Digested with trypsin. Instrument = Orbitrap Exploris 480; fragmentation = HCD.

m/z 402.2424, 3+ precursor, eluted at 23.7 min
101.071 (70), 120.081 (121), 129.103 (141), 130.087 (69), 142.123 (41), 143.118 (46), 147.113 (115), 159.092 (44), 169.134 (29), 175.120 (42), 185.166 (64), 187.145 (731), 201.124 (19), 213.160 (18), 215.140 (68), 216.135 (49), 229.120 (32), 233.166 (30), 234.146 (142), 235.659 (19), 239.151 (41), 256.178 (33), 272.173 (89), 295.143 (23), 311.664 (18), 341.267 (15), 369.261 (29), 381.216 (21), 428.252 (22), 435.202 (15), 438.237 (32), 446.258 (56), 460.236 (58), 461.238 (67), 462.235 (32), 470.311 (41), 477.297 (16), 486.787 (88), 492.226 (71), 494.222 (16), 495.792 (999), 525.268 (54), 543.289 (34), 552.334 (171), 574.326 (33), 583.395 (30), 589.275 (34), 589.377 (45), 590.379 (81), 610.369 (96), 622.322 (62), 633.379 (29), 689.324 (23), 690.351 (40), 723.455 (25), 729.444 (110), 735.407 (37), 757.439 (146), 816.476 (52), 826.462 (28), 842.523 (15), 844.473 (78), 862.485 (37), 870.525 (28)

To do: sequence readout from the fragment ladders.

For the precursor at m/z 402.2424 in charge state 3+, the neutral mass is 1203.705 Da.

y series, read from the C-terminus, starting from water plus a proton (19.018):
y1 147.113: +128.095 = K
y2 234.146: +87.033 = S
y3 381.216: +147.070 = F
y4 438.237: +57.021 = G
y5 525.268: +87.031 = S
y6 622.322: +97.054 = P
y7 735.407: +113.085 = L/I
Gap between the last y ion and the whole peptide (MH+): 469.31 = a stretch of undetermined residues

b series, read from the N-terminus, starting from a proton (1.007):
b2 215.140: +214.133 = maybe L/I + T; order not shown
b4 470.311: +255.171 = maybe R + V; order not shown
b5 583.395: +113.084 = L/I

These steps get as far as <gap 214.133><gap 255.171>LPSGFSK, leaving the gaps open. Read L as L or I.

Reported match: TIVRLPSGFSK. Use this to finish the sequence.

214.133 Da is TI, whose residues add up to 214.132.
255.171 Da is VR, whose residues add up to 255.170.
Total: 1203.698 Da calculated, 1203.705 Da from the precursor.

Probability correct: 0.99
Annotation:
immonium F: 120.08
y1-18: 129.10
y1-17: 130.09
y1: 147.11
internal-IV-28: 185.17
a2: 187.15
internal-IV: 213.16
b2: 215.14
y2-18: 216.14
y2: 234.15
b4^2: 235.66
internal-VR: 256.18
y6^2: 311.66
internal-IVR: 369.26
y3: 381.22
y4: 438.24
y8^2: 446.26
b4: 470.31
y9-18^2: 486.79
y9^2: 495.79
y5: 525.27
y10^2: 552.33
b5: 583.40
y6: 622.32
y7: 735.41
Probable co-eluting peptide: KALDWPGMER, charge 3, m/z 401.54; its peaks: y1 175.12, b4 428.25, y3 435.20, y4 492.23, y5 589.28